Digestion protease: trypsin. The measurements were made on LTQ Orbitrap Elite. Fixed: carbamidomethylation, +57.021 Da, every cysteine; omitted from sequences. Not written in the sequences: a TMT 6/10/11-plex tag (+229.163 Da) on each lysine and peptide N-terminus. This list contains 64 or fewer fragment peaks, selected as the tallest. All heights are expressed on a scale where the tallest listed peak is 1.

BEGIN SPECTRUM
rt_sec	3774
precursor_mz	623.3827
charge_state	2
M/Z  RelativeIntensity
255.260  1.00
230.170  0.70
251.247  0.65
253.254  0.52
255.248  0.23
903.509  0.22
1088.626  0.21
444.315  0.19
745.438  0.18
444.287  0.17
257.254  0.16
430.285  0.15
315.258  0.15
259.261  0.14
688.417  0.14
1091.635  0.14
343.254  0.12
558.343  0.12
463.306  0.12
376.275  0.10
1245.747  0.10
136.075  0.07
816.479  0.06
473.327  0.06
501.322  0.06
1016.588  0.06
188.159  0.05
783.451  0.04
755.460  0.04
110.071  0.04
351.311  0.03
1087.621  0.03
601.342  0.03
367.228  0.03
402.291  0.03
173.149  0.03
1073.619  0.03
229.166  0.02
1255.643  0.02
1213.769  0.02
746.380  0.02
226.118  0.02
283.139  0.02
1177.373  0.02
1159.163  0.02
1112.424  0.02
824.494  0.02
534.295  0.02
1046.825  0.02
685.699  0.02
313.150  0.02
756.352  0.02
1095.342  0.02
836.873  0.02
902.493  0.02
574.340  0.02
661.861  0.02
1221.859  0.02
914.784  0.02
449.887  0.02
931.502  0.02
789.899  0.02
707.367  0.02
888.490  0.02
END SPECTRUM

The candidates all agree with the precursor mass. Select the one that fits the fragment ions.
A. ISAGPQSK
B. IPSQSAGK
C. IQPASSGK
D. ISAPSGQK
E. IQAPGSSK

Best fit: A

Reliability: very high, 99%
Annotation:
230.170 intact tag
903.509 y7
745.438 y5
430.285 b2
315.258 a1
688.417 y4
343.254 b1
558.343 b4
463.306 y2
376.275 y1
1245.747 p
816.479 y6
473.327 a3
501.322 b3
783.451 b6
755.460 a6
402.291 a2
226.118 int(AGP)
283.139 int(GPQ)
313.150 int(PQS)
574.340 y3-NH3